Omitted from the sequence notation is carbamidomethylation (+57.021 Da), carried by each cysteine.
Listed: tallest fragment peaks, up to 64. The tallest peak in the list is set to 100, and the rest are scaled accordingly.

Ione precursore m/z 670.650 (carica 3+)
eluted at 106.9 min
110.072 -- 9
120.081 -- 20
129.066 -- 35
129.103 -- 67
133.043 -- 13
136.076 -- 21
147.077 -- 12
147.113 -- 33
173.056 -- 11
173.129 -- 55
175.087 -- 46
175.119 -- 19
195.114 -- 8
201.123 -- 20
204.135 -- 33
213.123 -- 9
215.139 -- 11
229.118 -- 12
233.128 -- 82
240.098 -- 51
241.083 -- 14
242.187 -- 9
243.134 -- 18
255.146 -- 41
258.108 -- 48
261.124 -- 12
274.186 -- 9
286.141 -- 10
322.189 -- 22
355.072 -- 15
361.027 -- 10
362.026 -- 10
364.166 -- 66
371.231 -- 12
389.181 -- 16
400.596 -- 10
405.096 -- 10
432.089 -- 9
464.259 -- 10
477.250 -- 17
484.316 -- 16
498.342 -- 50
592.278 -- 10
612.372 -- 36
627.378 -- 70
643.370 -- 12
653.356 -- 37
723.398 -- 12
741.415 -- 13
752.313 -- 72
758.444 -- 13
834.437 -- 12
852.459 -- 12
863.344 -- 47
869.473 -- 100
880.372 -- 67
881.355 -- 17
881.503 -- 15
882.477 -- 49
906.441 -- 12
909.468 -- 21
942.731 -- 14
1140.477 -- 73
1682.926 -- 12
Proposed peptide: KIELQEQPYQ(+0.98)CDICGK, tentative, 45%; KIELQEQPYQCDICGK as its M+1 isotope, doubtful, 35%; KIELQEQ(+0.98)PYQCDICGK, doubtful, 20%
Protein: Zinc finger protein with KRAB and SCAN domains 5 (ZKSCAN5, Q9Y2L8)
Taxon: Homo sapiens
Observed mass: 2008.928 Da
Peak identities for the leading candidate: y1 (147.113); y2 (204.135); y3 (364.166); y4 (477.250); y5 (592.278); y6 (752.313); y7 (881.355); b2 (242.187); b3 (371.231); b4 (484.316); b5 (612.372); b6 (741.415); b7 (869.473); y1-H2O (129.103); y7-H2O (863.344); b6-H2O (723.398); b7-NH3 (852.459); QPY internal (389.181); imm(C(cam)) (133.043); imm(Y) (136.076)

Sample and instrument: The analysed material came from Homo sapiens. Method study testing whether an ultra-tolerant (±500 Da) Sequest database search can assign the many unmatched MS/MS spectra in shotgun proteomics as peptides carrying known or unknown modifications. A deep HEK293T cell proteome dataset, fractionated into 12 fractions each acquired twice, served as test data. Conditions of this sample: strain: HEK293T; material: cells; method: Q Exactive, data-dependent MS/MS. Proteolytic enzyme: trypsin. Frag. method: HCD.